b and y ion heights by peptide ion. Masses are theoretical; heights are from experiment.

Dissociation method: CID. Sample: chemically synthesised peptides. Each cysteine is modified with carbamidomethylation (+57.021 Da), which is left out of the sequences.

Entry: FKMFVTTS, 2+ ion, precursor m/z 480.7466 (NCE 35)
207.098,240 "y2"
276.171,270 "b2"
277.643,80 "b4++"
308.145,380 "y3"
377.701,60 "b6++"
407.211,360 "b3"
428.225,290 "b7++"
554.280,510 "b4"
653.348,1000 "b5"
685.323,320 "y6"
754.396,380 "b6"
813.417,20 "y7"
855.443,270 "b7"

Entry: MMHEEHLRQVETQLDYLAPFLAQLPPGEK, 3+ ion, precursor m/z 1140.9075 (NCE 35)
527.282,160 "y5"
598.837,30 "y11++"
640.366,40 "y6"
646.305,20 "b10++"
690.898,10 "y13++"
710.827,20 "b11++"
761.350,40 "b12++"
768.425,20 "y7"
795.291,20 "b6"
825.380,80 "b13++"
839.462,70 "y8"
881.922,40 "b14++"
886.485,20 "y16++"
908.375,20 "b7"
939.435,210 "b15++"
950.514,10 "y17++"
952.546,30 "y9"
1001.038,20 "y18++"
1020.967,280 "b16++"
1064.476,60 "b8"
1065.560,40 "y19++"
1077.509,560 "b17++"
1099.615,60 "y10"
1113.028,1000 "b18++"
1115.094,70 "y20++"
1161.554,10 "b19++"
1179.123,20 "y21++"
1196.667,490 "y11"
1235.088,10 "b20++"
1257.174,30 "y22++"
1267.704,220 "y12"
1291.603,90 "b10"
1313.716,20 "y23++"
1327.149,20 "b22++"
1380.789,60 "y13"
1382.245,30 "y24++"
1391.178,30 "b23++"
1420.646,20 "b11"
1446.766,20 "y25++"
1447.720,420 "b24++"
1496.246,30 "b25++"
1543.852,50 "y14"
1544.773,40 "b26++"
1579.817,10 "y27++"
1658.879,20 "y15"
1771.963,10 "y16"

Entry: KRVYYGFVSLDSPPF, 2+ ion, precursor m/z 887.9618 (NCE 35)
263.139,130 "y2"
360.192,720 "y3"
384.272,10 "b3"
447.224,270 "y4"
547.335,50 "b4"
562.251,20 "y5"
607.340,20 "b10++"
664.854,90 "b11++"
675.335,40 "y6"
708.370,80 "b12++"
710.398,100 "b5"
756.896,350 "b13++"
762.367,90 "y7"
767.420,40 "b6"
805.422,150 "b14++"
823.914,50 "y14++"
861.435,70 "y8"
914.488,130 "b7"
1008.504,10 "y9"
1013.557,380 "b8"
1065.525,30 "y10"
1100.589,80 "b9"
1213.673,220 "b10"
1228.589,40 "y11"
1328.700,1000 "b11"
1415.732,630 "b12"
1512.785,90 "b13"

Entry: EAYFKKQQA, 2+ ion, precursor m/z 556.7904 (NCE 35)
201.087,95 "b2"
346.172,143 "y3"
364.150,95 "b3"
375.219,95 "y6++"
448.237,95 "b7++"
456.751,1000 "y7++"
474.267,286 "y4"
492.269,667 "y8++"
511.219,48 "b4"
512.267,286 "b8++"
602.362,333 "y5"
749.430,524 "y6"
767.409,95 "b6"
895.467,143 "b7"
912.494,143 "y7"

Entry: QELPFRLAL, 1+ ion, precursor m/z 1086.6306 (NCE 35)
472.324,40 "y4"
619.393,20 "y5"
716.445,170 "y6"
771.415,90 "b6"
829.529,1000 "y7"
884.499,40 "b7"
955.536,320 "b8"
958.572,20 "y8"

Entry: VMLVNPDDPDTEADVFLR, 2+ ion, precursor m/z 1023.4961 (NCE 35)
344.200,70 "b3"
435.271,120 "y3"
443.269,70 "b4"
534.340,60 "y4"
557.312,170 "b5"
639.304,20 "y11++"
649.367,50 "y5"
654.364,40 "b6"
696.818,10 "y12++"
720.404,80 "y6"
745.344,210 "y13++"
769.391,30 "b7"
802.365,280 "y14++"
849.446,60 "y7"
851.900,80 "y15++"
884.418,190 "b8"
908.442,160 "y16++"
950.494,120 "y8"
973.962,50 "y17++"
981.471,50 "b9"
1065.521,30 "y9"
1096.498,30 "b10"
1162.574,610 "y10"
1197.546,20 "b11"
1277.601,140 "y11"
1326.588,30 "b12"
1392.628,50 "y12"
1397.625,10 "b13"
1489.681,1000 "y13"
1512.652,30 "b14"
1603.724,410 "y14"
1611.721,80 "b15"
1702.792,30 "y15"
1758.789,10 "b16"
1871.873,30 "b17"